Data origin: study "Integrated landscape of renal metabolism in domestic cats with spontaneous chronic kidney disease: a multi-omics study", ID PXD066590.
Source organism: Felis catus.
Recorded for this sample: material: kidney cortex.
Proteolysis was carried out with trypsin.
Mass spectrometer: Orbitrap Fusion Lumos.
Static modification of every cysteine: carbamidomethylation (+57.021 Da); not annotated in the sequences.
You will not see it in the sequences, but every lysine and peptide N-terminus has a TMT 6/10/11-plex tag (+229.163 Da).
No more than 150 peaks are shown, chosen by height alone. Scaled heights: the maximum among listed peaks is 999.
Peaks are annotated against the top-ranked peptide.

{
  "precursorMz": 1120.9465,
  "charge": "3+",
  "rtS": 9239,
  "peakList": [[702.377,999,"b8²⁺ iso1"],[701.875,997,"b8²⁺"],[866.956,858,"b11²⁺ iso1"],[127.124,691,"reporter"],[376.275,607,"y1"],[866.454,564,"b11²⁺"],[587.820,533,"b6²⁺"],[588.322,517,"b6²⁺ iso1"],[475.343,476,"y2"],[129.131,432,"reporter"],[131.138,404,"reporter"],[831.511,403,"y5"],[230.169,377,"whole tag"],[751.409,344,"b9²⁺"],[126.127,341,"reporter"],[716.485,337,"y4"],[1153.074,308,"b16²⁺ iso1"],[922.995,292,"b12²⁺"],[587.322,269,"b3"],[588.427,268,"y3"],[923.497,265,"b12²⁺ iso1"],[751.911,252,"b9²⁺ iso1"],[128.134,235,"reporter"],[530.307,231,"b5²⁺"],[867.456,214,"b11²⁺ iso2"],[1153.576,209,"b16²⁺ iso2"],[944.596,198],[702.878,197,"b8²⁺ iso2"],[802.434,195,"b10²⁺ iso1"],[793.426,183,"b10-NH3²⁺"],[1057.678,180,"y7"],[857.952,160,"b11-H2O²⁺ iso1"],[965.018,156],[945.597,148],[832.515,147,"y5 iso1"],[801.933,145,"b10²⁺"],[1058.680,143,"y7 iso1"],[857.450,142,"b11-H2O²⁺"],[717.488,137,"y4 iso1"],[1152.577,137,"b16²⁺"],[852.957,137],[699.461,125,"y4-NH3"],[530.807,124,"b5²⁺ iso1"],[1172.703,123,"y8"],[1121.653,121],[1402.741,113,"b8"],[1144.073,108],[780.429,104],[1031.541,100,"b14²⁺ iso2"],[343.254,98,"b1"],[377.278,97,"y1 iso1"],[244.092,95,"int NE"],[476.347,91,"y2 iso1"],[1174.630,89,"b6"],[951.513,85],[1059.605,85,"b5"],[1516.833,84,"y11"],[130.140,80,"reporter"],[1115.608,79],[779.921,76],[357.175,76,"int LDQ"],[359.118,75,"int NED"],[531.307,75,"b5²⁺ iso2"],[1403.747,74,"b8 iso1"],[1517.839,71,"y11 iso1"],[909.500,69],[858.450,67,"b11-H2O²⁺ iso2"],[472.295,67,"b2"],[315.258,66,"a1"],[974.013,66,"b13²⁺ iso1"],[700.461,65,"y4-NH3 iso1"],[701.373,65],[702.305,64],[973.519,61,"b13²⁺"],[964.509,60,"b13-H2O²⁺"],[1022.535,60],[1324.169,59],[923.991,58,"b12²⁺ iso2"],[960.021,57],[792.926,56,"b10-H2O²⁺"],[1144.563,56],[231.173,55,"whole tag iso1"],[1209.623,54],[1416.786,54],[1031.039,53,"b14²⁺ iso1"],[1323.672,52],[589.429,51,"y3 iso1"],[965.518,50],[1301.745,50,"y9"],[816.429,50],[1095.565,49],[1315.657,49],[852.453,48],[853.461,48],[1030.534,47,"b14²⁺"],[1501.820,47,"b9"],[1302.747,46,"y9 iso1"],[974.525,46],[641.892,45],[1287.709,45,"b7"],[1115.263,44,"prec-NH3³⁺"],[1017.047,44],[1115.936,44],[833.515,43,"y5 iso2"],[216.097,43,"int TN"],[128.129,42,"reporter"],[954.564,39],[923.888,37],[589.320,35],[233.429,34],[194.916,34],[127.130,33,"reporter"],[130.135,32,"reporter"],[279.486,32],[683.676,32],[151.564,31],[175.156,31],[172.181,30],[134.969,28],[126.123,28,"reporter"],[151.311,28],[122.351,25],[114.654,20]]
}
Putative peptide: LEDKDDLDVTELTNEDLLDQLVK
ID confidence: very strong
Other contenders: none found
Modified residues: only the fixed ones; Formula: C138[13C]12H249N30[15N]3O52; Theoretical neutral mass: 3359.8168 Da; Mass error: +0.3 ppm; Bonds covered: 20 of 22; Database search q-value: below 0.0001; Source protein: Thymopoietin (TMPO, A0ABI7Z603); Organism: Felis catus; Measured neutral mass: 3359.818 Da; Order not shown by the fragments: K4-D5